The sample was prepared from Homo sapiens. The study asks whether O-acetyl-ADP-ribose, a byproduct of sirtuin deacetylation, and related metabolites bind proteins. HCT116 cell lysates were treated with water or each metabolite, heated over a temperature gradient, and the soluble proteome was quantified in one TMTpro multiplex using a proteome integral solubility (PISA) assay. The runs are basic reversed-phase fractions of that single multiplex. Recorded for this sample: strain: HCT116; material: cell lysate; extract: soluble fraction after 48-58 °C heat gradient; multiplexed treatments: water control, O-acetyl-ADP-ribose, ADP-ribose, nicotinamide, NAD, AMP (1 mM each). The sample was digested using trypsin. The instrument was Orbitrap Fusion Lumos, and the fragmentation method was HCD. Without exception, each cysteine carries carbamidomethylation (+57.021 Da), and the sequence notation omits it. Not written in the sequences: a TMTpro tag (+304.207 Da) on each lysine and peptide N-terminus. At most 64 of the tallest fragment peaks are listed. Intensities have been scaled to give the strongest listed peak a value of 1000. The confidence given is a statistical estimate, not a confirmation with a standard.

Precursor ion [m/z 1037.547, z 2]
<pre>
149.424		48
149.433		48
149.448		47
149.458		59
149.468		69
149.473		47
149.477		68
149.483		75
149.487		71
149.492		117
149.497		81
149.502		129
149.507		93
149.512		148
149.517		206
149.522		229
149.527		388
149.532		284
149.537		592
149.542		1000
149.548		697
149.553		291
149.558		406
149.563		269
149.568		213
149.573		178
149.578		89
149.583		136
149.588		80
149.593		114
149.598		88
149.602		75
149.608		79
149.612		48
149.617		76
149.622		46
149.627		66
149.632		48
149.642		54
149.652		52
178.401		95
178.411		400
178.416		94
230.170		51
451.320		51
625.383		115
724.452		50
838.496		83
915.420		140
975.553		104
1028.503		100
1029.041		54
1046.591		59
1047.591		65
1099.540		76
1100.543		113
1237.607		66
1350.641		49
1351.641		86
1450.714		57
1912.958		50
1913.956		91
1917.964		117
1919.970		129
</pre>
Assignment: SYCAEIAHNVSSK [90%]
Elemental formula: C77[13C]14H146N20[15N]4O28S
Calculated mass: 2073.0810 Da
Explained intensity: 10%
Source protein: Large ribosomal subunit protein eL32 (RPL32, P62910)
Organism: Homo sapiens
Peak assignments:
<pre>
149.424		48 ?
149.433		48 ?
149.448		47 ?
149.458		59 ?
149.468		69 ?
149.473		47 ?
149.477		68 ?
149.483		75 ?
149.487		71 ?
149.492		117 ?
149.497		81 ?
149.502		129 ?
149.507		93 ?
149.512		148 ?
149.517		206 ?
149.522		229 ?
149.527		388 ?
149.532		284 ?
149.537		592 ?
149.542		1000 ?
149.548		697 ?
149.553		291 ?
149.558		406 ?
149.563		269 ?
149.568		213 ?
149.573		178 ?
149.578		89 ?
149.583		136 ?
149.588		80 ?
149.593		114 ?
149.598		88 ?
149.602		75 ?
149.608		79 ?
149.612		48 ?
149.617		76 ?
149.622		46 ?
149.627		66 ?
149.632		48 ?
149.642		54 ?
149.652		52 ?
178.401		95 ?
178.411		400 ?
178.416		94 ?
230.170		51 ?
451.320		51 y1
625.383		115 y3
724.452		50 y4
838.496		83 y5
915.420		140 b5
975.553		104 y6
1028.503		100 b6
1029.041		54 prec-NH3^2
1046.591		59 y7
1047.591		65 y7 13C
1099.540		76 b7
1100.543		113 ?
1237.607		66 ?
1350.641		49 b9
1351.641		86 ?
1450.714		57 ?
1912.958		50 ?
1913.956		91 ?
1917.964		117 ?
1919.970		129 ?
</pre>